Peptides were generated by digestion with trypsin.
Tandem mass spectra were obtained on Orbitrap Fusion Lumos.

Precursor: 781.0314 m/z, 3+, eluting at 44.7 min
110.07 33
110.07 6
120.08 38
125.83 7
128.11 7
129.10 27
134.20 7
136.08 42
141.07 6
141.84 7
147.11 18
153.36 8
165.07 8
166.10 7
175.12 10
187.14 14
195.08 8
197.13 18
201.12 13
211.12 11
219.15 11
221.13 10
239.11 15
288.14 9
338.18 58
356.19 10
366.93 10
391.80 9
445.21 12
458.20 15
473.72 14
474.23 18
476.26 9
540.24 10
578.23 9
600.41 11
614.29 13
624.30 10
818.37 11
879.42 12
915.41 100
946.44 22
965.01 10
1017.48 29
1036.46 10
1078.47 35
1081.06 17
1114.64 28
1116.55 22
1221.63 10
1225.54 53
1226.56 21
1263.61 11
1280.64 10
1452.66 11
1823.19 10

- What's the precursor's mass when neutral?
  Take the m/z, subtract 1.00728, multiply what remains by 3, and you get 2340.072 Da.

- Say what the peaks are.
  175.12 y_1, 338.18 y_2, 915.41 y_7, 458.20 y_7^2, 1078.47 y_8, 1225.54 y_9, 1452.66 y_12, 239.11 b_2, 614.29 b_5, 445.21 b_8^2, 946.44 b_9, 473.72 b_9^2, 1017.48 b_10, 1116.55 b_11, 1263.61 b_12, 211.12 a_2, 578.23 internal PNHND, 110.07 immonium H, 120.08 immonium F, 136.08 immonium Y

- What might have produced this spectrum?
  * HTFLDFGAGAVFYPNHNDYR: 99%